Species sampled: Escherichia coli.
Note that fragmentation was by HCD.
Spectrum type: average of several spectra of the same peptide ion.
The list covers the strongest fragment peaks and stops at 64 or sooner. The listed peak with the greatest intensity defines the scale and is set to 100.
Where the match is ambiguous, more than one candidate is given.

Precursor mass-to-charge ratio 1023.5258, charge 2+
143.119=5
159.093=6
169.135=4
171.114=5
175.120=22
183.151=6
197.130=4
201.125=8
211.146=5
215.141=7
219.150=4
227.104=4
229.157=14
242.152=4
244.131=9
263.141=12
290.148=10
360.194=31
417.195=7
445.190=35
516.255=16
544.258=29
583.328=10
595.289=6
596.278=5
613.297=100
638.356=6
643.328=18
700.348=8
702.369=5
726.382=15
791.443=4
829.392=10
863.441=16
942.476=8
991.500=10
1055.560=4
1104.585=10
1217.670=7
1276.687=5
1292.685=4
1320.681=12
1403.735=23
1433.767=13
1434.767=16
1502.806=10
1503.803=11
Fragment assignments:
m/z 175.12: y1
m/z 290.15: y2
m/z 613.30: y5
m/z 726.38: y6
m/z 863.44: y7
m/z 991.50: y8
m/z 1104.59: y9
m/z 1217.67: y10
m/z 1403.74: y12
m/z 702.37: y12²⁺
m/z 1502.81: y13
m/z 445.19: b3
m/z 544.26: b4
m/z 643.33: b5
m/z 700.35: b6
m/z 829.39: b7
m/z 942.48: b8
m/z 1055.56: b9
m/z 1320.68: b11
m/z 1433.77: b12
m/z 595.29: y5-H2O
m/z 417.20: a3
m/z 516.26: a4
m/z 1292.69: a11
m/z 183.15: int. LP-CO
m/z 211.15: int. LP
m/z 227.10: int. PE
m/z 242.15: int. LQ
m/z 159.09: immonium W
m/z 1434.77: b12+i
m/z 1503.80: y13+i
Best match: Q[-17.0265]WFVVGELLQHLPPEDR
Match probability: 0.99
PTMs: cyclisation to pyroglutamate on Q1 | Chemical formula: C96H140N24O26 | Calculated mass: 2045.0371 Da | Explained intensity: 77% | Protein: Ribosomal RNA large subunit methyltransferase M (rlmM, P0ADR6) | Residues: 69-85 | Protein's organism: Escherichia coli